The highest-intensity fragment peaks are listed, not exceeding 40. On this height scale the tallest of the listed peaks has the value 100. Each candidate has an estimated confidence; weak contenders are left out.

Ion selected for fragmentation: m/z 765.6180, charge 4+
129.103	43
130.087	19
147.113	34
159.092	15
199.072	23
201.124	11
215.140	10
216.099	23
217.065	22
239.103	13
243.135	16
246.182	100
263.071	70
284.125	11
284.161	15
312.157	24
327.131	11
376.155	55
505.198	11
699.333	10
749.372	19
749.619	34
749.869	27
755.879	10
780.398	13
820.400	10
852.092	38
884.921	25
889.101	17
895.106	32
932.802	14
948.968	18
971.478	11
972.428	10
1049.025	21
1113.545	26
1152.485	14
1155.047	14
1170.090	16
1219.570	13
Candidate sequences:
1) M[Oxidation]DLESQIESLKEELGSLSRN[Deamidated]YEEDVK as its M+1 isotope (prob. 0.85)
2) other (prob. 0.15)
PTMs: oxidation on M1 and deamidation on N20
Formula: C128H208N32O52S
Cleavages seen: 13 of 25
From protein: Phakinin (BFSP2, Q13515)
Protein positions: 221-246
Peak labels: 147.113 = y1, 246.182 = y2, 699.333 = y12++, 755.879 = y13++, 820.400 = y14++, 884.921 = y15++, 948.968 = y16++, 1049.025 = y18++, 1113.545 = y19++, 1170.090 = y20++, 780.398 = y20+++, 852.092 = y22+++, 895.106 = y23+++, 932.802 = y24+++, 263.071 = b2, 376.155 = b3, 505.198 = b4, 129.103 = y1-H2O, 130.087 = y1-NH3, 199.072 = b2-CH4SO, 312.157 = b3-CH4SO, 749.372 = prec-CH4SO++++, 201.124 = internal SL, 215.140 = internal LE-CO, 216.099 = internal SQ, 243.135 = internal LE, 749.619 = prec-CH4SO++++ iso1, 749.869 = prec-CH4SO++++ iso2

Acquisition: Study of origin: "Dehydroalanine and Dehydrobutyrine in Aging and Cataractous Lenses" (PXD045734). Organism of origin: Homo sapiens. Sample details: material: lens fiber cells; extract: urea-insoluble fraction; lens region: inner nucleus. Protease: trypsin. Acquisition details: instrument Q Exactive, fragmentation HCD.